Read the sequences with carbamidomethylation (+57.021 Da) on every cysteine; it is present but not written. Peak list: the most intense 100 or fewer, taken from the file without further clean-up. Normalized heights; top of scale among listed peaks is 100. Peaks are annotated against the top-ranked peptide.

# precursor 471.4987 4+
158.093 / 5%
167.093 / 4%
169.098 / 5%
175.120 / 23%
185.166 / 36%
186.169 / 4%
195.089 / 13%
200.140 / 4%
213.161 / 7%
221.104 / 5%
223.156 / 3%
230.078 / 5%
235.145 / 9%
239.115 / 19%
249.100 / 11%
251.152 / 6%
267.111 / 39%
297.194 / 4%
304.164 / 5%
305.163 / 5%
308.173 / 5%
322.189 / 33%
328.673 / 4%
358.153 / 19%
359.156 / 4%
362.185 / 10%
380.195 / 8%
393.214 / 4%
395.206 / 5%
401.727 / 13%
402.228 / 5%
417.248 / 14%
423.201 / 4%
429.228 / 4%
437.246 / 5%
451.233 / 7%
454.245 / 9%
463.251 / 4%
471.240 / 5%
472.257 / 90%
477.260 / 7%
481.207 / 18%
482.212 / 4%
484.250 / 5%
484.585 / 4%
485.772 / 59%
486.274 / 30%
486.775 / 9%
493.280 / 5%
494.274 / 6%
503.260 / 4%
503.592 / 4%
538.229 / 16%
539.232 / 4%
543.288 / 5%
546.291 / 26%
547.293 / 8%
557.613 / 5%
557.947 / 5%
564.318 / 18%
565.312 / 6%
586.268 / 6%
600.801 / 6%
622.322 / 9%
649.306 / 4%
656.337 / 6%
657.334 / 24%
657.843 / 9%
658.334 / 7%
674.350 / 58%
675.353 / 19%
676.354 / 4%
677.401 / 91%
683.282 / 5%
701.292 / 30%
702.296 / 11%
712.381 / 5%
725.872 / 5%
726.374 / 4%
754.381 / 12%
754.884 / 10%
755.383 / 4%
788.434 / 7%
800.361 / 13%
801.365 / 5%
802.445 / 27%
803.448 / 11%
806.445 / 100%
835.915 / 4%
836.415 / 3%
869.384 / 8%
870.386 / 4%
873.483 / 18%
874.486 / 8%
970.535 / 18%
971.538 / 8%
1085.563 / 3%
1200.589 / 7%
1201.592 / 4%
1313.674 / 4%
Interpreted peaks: 175.12: y1; 304.16: y2; 417.25: y3; 546.29: y4; 674.35: y5; 802.45: y6; 401.73: y6^2+; 873.48: y7; 437.25: y7^2+; 970.54: y8; 485.77: y8^2+; 1085.56: y9; 543.29: y9^2+; 1200.59: y10; 600.80: y10^2+; 1313.67: y11; 725.87: y12^2+; 484.25: y12^3+; 754.38: y13^2+; 503.26: y13^3+; 835.92: y14^2+; 557.61: y14^3+; 213.16: b2; 158.09: y1-NH3; 656.34: y5-H2O; 328.67: y5-H2O^2+; 393.21: y6-NH3^2+; 477.26: y8-NH3^2+; 185.17: a2; 297.19: int. PAK; 308.17: int. GHL; 358.15: int. YGH; 423.20: int. GHLD; 471.24: int. YGHL; 481.21: int. HLDD; 186.17: a2 isotope; 359.16: int. YGH isotope; 402.23: y6^2+ isotope; 482.21: int. HLDD isotope; 484.59: y12^3+ isotope; 486.27: y8^2+ isotope; 486.78: y8^2+ 2nd isotope; 503.59: y13^3+ isotope; 547.29: y4 isotope; 557.95: y14^3+ isotope; 675.35: y5 isotope; 676.35: y5 2nd isotope; 726.37: y12^2+ isotope; 754.88: y13^2+ isotope; 755.38: y13^2+ 2nd isotope; 803.45: y6 isotope; 836.42: y14^2+ isotope; 874.49: y7 isotope; 971.54: y8 isotope; 1201.59: y10 isotope
Putative peptide: IVYGHLDDPAKQEIER (confident, 99%)
Elemental formula: C83H131N23O27
Calculated monoisotopic mass: 1881.9585 Da
Precursor error: +3.8 ppm
Explained intensity: 46%
Bond coverage: 14 of 15
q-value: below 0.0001
Taxon: Zalophus californianus
Residues the ladder does not order: I1-V2
Likely also present: HELIEFR (2+, m/z 472.26): 267.11: b2; 322.19: y2; 380.20: b3; 451.23: y3; 493.28: b4; 564.32: y4; 622.32: b5; 677.40: y5; 806.45: y6

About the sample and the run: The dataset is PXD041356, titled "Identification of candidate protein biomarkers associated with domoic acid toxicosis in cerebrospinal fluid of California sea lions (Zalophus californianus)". The material is from Zalophus californianus. Sample conditions: material: cerebrospinal fluid; setting: stranded animals in rehabilitation, collected post-mortem. Proteins were proteolysed with trypsin. Acquired on Orbitrap Fusion Lumos.